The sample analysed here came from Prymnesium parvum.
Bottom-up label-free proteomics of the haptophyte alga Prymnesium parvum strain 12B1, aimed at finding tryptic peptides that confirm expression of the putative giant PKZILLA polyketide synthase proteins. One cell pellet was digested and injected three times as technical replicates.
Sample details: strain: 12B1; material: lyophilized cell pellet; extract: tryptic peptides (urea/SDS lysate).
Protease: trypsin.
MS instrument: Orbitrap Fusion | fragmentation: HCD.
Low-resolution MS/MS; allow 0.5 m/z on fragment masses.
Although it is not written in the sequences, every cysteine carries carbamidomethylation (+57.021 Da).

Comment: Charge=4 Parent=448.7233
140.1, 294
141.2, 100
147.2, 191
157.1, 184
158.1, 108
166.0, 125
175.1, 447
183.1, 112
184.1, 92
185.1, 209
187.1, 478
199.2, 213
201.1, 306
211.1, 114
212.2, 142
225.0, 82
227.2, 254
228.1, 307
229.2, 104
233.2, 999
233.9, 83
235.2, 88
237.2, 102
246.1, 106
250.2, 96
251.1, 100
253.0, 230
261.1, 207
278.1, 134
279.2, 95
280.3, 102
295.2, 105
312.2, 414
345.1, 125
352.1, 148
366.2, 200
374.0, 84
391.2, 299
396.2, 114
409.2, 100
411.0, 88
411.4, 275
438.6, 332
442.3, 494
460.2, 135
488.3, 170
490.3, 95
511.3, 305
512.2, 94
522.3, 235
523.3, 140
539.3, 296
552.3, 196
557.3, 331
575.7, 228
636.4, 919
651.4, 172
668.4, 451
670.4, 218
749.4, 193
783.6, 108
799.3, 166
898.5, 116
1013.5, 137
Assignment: QTLADIHDVMEQVHR (confidence 0.99)
Chemical formula: C75H122N24O25S
Calculated mass: 1790.8734 Da
Bonds covered: 9 of 14
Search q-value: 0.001
Protein: Uncharacterized protein (AB1Y20_006457, A0AB34J0P6)
Stretches of unproven order: Q1-I6
Peaks accounted for:
- y_1, 175.1
- y_2-NH3, 295.2
- y_2, 312.2
- b_4-H2O, 396.2
- y_3, 411.4
- b_9-H2O++, 488.3
- b_5-H2O, 511.3
- b_5-H2O M+1, 512.2
- y_4-NH3, 522.3
- y_4, 539.3
- y_9++, 575.7
- y_5, 668.4
- y_6, 799.3
- y_7, 898.5
- y_8, 1013.5